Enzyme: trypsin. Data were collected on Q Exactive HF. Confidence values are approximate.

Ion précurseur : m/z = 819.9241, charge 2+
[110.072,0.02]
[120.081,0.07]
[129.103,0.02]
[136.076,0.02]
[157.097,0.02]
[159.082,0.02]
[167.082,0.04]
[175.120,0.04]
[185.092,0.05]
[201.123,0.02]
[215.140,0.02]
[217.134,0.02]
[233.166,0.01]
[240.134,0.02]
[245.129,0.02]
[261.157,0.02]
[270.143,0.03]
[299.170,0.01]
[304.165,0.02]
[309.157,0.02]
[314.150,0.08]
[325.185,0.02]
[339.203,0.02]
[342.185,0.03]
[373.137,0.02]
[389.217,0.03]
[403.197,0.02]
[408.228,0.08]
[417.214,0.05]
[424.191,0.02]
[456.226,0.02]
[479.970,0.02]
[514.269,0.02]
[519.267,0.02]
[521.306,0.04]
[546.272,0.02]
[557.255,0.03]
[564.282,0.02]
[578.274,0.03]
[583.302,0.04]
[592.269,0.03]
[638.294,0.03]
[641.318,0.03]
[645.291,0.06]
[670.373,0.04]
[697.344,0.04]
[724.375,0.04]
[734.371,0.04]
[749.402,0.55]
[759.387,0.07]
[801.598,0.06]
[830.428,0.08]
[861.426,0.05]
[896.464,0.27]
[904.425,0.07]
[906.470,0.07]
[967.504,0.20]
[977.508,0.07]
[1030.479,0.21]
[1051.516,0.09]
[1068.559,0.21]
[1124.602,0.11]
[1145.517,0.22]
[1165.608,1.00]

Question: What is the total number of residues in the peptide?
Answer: Residues: 16.

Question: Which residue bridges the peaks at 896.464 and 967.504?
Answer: Observed difference: 71.040. Matching residue: alanine (A). Residue mass: 71.037.

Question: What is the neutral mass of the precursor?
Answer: The calculation (m/z − 1.00728) × 2 returns 1637.834 Da.

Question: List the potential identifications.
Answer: {"AAPSFPTAFPMIFGGK": 0.99}

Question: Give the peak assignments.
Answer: 261.16 y(3) +GGK, 408.23 y(4) +F, 521.31 y(5) +I, 749.40 y(7) +PM, 896.46 y(8) +F, 967.50 y(9) +A, 1068.56 y(10) +T, 1165.61 y(11) +P, 583.30 y(11) 2+, 240.13 b(3) +AAP, 129.10 y(1)-H2O, 1051.52 y(10)-NH3, 309.16 b(4)-H2O, 456.23 b(5)-H2O, 157.10 internal PS-CO, 167.08 internal PS-H2O, 185.09 internal PS, 217.13 internal FP-CO, 245.13 internal FP, 270.14 internal PTA, 342.19 internal PMI, 403.20 internal APSF, 417.21 internal FPTA, 514.27 internal PTAFP, 546.27 internal PMIFG, 120.08 imm. F

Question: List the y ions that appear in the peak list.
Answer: y3, y4, y5, y7, y8, y9, y10 and y11.

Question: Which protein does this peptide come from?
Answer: Tryptophan--tRNA ligase, cytoplasmic (TGVEG_288360, B9PU09, Toxoplasma gondii), residues 501 to 516 (other genes whose proteins hold it: 1).

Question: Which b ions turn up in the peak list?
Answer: b3.